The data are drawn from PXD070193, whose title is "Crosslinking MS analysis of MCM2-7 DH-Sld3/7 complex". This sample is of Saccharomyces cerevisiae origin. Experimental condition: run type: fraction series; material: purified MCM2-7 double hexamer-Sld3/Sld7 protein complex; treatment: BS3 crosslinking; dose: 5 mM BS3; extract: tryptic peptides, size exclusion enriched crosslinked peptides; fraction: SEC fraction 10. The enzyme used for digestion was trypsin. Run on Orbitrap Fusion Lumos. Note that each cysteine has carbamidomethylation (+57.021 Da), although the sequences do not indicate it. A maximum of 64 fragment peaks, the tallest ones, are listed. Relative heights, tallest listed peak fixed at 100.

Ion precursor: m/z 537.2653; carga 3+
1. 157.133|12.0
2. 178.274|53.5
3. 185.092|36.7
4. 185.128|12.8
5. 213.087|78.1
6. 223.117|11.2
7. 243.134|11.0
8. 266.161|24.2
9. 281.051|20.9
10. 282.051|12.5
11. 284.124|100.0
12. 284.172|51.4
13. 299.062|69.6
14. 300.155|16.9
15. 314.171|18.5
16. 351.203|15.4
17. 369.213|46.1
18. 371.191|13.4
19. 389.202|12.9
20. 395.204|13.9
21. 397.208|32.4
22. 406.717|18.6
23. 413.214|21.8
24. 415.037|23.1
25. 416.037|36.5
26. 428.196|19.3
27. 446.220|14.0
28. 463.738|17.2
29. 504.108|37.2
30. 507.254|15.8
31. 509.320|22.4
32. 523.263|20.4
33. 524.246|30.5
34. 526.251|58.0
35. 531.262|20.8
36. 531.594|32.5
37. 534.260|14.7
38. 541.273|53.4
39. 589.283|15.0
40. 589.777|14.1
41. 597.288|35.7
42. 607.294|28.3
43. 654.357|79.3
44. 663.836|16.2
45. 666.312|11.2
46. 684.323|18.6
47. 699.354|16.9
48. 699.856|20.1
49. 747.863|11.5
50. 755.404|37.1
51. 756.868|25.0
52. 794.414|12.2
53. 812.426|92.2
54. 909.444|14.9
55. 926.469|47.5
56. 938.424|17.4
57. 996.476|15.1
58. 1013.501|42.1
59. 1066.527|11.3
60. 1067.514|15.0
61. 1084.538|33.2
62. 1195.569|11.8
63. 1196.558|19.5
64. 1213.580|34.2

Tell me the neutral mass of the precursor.
From (m/z − 1.00728) × 3 we get 1608.774 Da.

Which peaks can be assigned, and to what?
284.172 [y2 +HK], 413.214 [y3 +E], 541.273 [y4 +Q], 654.357 [y5 +I], 755.404 [y6 +T], 812.426 [y7 +G], 406.717 [y7++], 926.469 [y8 +N], 463.738 [y8++], 1013.501 [y9 +S], 507.254 [y9++], 1084.538 [y10 +A], 1213.580 [y11 +E], 607.294 [y11++], 663.836 [y12++ +I], 699.354 [y13++ +A], 756.868 [y14++ +D], 213.087 [b2 +PD], 284.124 [b3 +A], 397.208 [b4 +I], 526.251 [b5 +E], 597.288 [b6 +A], 684.323 [b7 +S], 266.161 [y2-H2O], 395.204 [y3-H2O], 523.263 [y4-H2O], 524.246 [y4-NH3], 794.414 [y7-H2O], 909.444 [y8-NH3], 996.476 [y9-NH3], 1066.527 [y10-H2O], 1067.514 [y10-NH3], 534.260 [y10-NH3++], 1195.569 [y11-H2O], 1196.558 [y11-NH3], 747.863 [y14-H2O++], 666.312 [b7-H2O], 938.424 [b10-H2O], 185.092 [a2], 369.213 [a4], 531.262 [precursor-H2O+++], 531.594 [precursor-NH3+++], 157.133 [AI-CO internal], 185.128 [AI internal], 243.134 [IE internal], 300.155 [DAI internal], 314.171 [AIE internal], 371.191 [IQE internal], 699.856 [y13++ isotope]

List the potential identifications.
PDAIEASNGTIQEHK
Match probability: 99%

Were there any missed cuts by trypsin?
Zero.

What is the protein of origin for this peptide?
DNA replication regulator SLD3 (SLD3, P53135), residues 364 to 378.